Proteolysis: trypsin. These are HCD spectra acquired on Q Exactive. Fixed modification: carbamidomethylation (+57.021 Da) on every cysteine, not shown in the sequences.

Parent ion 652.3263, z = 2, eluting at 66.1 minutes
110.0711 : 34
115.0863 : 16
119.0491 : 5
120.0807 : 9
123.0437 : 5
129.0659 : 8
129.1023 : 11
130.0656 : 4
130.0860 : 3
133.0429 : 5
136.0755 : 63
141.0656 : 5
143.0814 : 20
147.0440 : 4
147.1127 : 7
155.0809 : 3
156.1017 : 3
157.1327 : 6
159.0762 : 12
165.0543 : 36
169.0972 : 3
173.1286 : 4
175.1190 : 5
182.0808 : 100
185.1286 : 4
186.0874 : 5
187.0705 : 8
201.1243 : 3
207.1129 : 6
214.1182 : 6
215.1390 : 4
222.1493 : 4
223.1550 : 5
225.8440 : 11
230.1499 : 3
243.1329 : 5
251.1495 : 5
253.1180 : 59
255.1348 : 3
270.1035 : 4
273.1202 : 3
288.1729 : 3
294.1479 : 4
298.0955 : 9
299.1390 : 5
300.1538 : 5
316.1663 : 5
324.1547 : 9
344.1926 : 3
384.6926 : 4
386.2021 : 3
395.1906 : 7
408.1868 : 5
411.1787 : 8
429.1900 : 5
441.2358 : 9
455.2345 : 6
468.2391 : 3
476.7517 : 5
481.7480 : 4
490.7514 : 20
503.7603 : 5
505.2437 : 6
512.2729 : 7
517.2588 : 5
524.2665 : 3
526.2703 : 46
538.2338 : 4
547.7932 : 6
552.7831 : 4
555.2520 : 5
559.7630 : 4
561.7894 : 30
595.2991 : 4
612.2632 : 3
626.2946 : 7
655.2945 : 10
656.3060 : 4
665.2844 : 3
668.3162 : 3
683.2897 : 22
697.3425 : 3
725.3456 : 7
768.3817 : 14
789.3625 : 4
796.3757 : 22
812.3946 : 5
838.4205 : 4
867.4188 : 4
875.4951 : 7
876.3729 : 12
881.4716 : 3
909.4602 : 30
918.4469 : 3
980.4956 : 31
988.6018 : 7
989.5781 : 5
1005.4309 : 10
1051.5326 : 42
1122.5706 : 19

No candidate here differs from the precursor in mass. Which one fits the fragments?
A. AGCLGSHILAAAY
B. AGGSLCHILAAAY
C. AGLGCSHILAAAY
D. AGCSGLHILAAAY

B, that is, AGGSLCHILAAAY.

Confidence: 99%
Labelled peaks: y1 +Y (182.0808); y2 +A (253.1180); y3 +A (324.1547); y4 +A (395.1906); y8 (918.4469); b2 +AG (129.0659); b3 +G (186.0874); b4 +S (273.1202); b5 +L (386.2021); b7 +CH (683.2897); b8 +I (796.3757); b9 +L (909.4602); b9²⁺ (455.2345); b10 +A (980.4956); b10²⁺ (490.7514); b11 +A (1051.5326); b11²⁺ (526.2703); b12 +A (1122.5706); b12²⁺ (561.7894); b7-H2O (665.2844); b10-H2O²⁺ (481.7480); b12-H2O²⁺ (552.7831); a7 (655.2945); a8 (768.3817); int(AA-CO) (115.0863); int(AA) (143.0814); int(LA-CO) (157.1327); int(SL-CO) (173.1286); int(LA) (185.1286); int(SL) (201.1243); int(AAA) (214.1182); int(HI-CO) (223.1550); int(HI) (251.1495); int(CH-CO) (270.1035); int(CH) (298.0955); int(LCH) (411.1787); int(LCHI) (524.2665); Imm-H (110.0711); Imm-C(cam) (133.0429); Imm-Y (136.0755)